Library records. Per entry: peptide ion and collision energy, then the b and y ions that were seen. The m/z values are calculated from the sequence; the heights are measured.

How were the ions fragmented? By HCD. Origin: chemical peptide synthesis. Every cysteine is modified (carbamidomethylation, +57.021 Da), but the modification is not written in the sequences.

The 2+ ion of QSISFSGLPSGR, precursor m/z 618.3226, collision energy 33
175.1190	999	y1+
216.0979	128	b2+
232.1404	32	y2+
329.1819	81	b3+
416.2252	311	y4+
529.3093	82	y5+
554.2933	65	y11++
586.3307	296	y6+
650.3144	28	b6+
673.3628	432	y7+
820.4199	262	b8+
820.4312	262	y8+
907.4632	561	y9+
1020.5472	214	y10+
1107.5793	72	y11+

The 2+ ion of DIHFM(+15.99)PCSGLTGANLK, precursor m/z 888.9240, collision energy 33
147.1128	156	y1+
229.1183	24	b2+
260.1969	150	y2+
366.1772	999	b3+
374.2398	134	y3+
445.2769	51	y4+
502.2984	155	y5+
513.2456	382	b4+
603.3461	168	y6+
660.2810	325	b5+
666.7892	17	b12++
716.4301	37	y7+
757.3338	15	b6+
773.4516	72	y8+
860.4836	86	y9+
1061.4180	18	b9+
1332.5712	17	b12+

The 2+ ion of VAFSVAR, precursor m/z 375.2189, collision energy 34
171.1128	326	b2+
175.1190	628	y1+
246.1561	131	y2+
345.2245	213	y3+
405.2133	27	b4+
432.2565	753	y4+
579.3250	999	y5+
650.3621	725	y6+

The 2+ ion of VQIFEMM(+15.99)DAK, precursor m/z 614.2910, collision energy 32
147.1128	250	y1+
218.1499	110	y2+
228.1343	999	b2+
333.1768	60	y3+
341.2183	130	b3+
444.1855	30	y7++
480.2122	40	y4+
611.2527	120	y5+
740.2953	200	y6+
887.3638	549	y7+
1000.4478	699	y8+

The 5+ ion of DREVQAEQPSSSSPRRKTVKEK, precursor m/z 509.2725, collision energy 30
147.1128	20	y1+
314.6561	70	b5++
350.1747	40	b6++
401.1779	50	b3+
414.6960	50	b7++
468.2757	10	y12+++
478.7253	10	b8++
497.2863	60	y13+++
500.2463	160	b4+
529.6373	999	y14+++
572.3235	40	y15+++
615.3376	30	y16+++
628.3049	150	b5+
639.0167	80	y17+++
699.3420	130	b6+
701.9099	20	y12++
745.4259	40	y13++
793.9523	100	y14++
828.3846	80	b7+
857.9816	20	y15++
956.4432	10	b8+

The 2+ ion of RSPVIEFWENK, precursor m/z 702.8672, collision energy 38
147.1128	290	y1+
261.1557	629	y2+
277.1765	20	b5++
341.6978	40	b6++
390.1983	130	y3+
415.2320	20	b7++
440.2616	230	b4+
508.2716	40	b8++
553.3456	290	b5+
576.2776	90	y4+
682.3882	999	b6+
723.3461	40	y5+
829.4567	669	b7+
852.3887	30	y6+
965.4727	20	y7+
1015.5359	280	b8+
1144.5786	270	b9+
1161.5939	40	y9+
1258.6215	80	b10+

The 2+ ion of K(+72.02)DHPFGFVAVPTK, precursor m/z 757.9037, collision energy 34
147.1128	223	y1+
248.1605	258	y2+
316.1503	35	b2+
345.2133	999	y3+
451.2138	22	b7++
453.2092	262	b3+
500.7480	45	b8++
515.3188	46	y5+
531.8027	16	y10++
536.2665	21	b9++
550.2620	20	b4+
600.3322	21	y11++
614.3872	14	y6+
697.3304	47	b5+
754.3519	57	b6+
761.4556	9	y7+
818.4771	25	y8+
901.4203	223	b7+
965.5455	34	y9+
1000.4887	251	b8+
1062.5983	157	y10+
1071.5258	572	b9+
1170.5942	407	b10+
1267.6470	18	b11+
1368.6947	10	b12+

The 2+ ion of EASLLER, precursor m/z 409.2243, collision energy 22
175.1190	130	y1+
201.0870	70	b2+
265.6685	60	y4++
288.1190	20	b3+
304.1616	490	y2+
309.1845	110	y5++
344.7030	10	y6++
417.2456	999	y3+
530.3297	190	y4+
617.3617	360	y5+
688.3988	50	y6+

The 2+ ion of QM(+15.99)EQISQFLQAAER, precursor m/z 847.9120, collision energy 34
175.1190	225	y1+
276.1013	88	b2+
304.1616	69	y2+
375.1987	125	y3+
405.1439	240	b3+
446.2358	194	y4+
533.2025	44	b4+
574.2944	182	y5+
646.2865	13	b5+
687.3784	209	y6+
834.4468	270	y7+
962.5054	191	y8+
1049.5375	999	y9+
1162.6215	351	y10+
1290.6801	164	y11+
1419.7227	262	y12+

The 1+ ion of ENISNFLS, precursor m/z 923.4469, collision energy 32
244.0928	999	b2+
357.1768	430	b3+
444.2089	150	b4+
558.2518	90	b5+
705.3203	430	b6+
818.4043	80	b7+

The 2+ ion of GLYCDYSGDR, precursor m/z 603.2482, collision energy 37
171.1128	150	b2+
175.1190	460	y1+
290.1459	20	y2+
334.1761	40	b3+
347.1674	130	y3+
434.1994	360	y4+
436.6638	30	y7++
597.2627	999	y5+
712.2897	779	y6+
872.3203	989	y7+
1035.3837	400	y8+

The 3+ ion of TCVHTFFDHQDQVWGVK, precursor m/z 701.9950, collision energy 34
147.1128	888	y1+
246.1812	191	y2+
262.0856	999	b2+
303.2027	513	y3+
361.1540	158	b3+
489.2820	701	y4+
498.2129	279	b4+
548.7803	236	y9++
573.2453	71	b9++
588.3504	121	y5+
599.2606	192	b5+
606.2938	77	y10++
637.2746	101	b10++
679.8280	111	y11++
694.7880	242	b11++
716.4090	147	y6+
746.3290	63	b6+
753.3622	201	y12++
758.8173	379	b12++
803.8860	398	y13++
808.3516	288	b13++
831.4359	563	y7+
872.4155	506	y14++
893.3975	59	b7+
921.9497	223	y15++
929.9019	291	b15++
959.4945	472	y8+
1008.4244	445	b8+
1096.5535	173	y9+
1145.4833	94	b9+
1211.5803	133	y10+
1358.6488	106	y11+
1505.7172	118	y12+
1606.7649	86	y13+